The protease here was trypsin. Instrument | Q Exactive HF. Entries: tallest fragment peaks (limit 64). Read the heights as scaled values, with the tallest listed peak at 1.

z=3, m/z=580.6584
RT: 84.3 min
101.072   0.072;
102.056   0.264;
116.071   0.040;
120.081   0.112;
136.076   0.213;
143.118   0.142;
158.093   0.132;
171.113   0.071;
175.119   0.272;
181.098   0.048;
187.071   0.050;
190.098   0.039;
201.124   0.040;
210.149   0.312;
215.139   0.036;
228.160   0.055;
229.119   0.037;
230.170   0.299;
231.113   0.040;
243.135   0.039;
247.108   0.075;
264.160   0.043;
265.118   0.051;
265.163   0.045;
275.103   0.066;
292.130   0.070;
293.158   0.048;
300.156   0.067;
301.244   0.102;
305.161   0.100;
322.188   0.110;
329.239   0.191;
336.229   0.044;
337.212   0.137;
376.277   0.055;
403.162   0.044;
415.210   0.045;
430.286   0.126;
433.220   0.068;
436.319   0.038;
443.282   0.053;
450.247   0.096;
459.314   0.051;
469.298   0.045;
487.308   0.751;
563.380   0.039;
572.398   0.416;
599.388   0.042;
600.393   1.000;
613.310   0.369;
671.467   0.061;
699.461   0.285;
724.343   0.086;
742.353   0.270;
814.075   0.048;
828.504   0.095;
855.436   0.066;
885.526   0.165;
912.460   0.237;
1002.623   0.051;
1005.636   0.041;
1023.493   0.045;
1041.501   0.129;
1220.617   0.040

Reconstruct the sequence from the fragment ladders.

The precursor appears at m/z 580.6584 with charge 3+; its neutral mass is 1738.953 Da.

Reading from the C-terminal end, the y series starts at water plus a proton (19.018):
y1 175.119: +156.101 = R
y2 322.188: +147.069 = F
y3 450.247: +128.059 = Q
y4 613.310: +163.063 = Y
y5 742.353: +129.043 = E
y6 855.436: +113.083 = L/I
y7 912.460: +57.024 = G
y8 1041.501: +129.041 = E
Beyond the last y ion, up to the whole peptide (MH+): 698.46 = residues left unassigned

The b-ion series, read from the N-terminus, with a start of 1.007 (one proton):
b1 329.239: +328.232 = V with the terminal +229.16
b2 430.286: +101.047 = T
b3 487.308: +57.022 = G
b4 600.393: +113.085 = L/I
b5 699.461: +99.068 = V
b6 828.504: +129.043 = E
b7 885.526: +57.022 = G

Matched peptide: [TMT6plex]-VTGLVEGLEYQFR. Calculated mass: 1738.946 Da. The mass differences alone cannot distinguish L from I.

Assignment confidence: near certain
Explained peaks:
ion	m/z
immonium Q	101.07
immonium E	102.06
immonium F	120.08
immonium Y	136.08
int GL-CO	143.12
y1-NH3	158.09
int GL	171.11
y1	175.12
int EG	187.07
int VE-CO	201.12
int LE-CO	215.14
int VE	229.12
cleaved tag	230.17
int LE	243.14
int YQ	292.13
int EGL	300.16
a1	301.24
y2-NH3	305.16
y2	322.19
b1	329.24
b2	430.29
y3-NH3	433.22
y3	450.25
a3	459.31
b3-H2O	469.30
b3	487.31
a4	572.40
b4	600.39
y4	613.31
a5	671.47
b5	699.46
y5-H2O	724.34
y5	742.35
b6	828.50
y6	855.44
b7	885.53
y7	912.46
y8-H2O	1023.49
y8	1041.50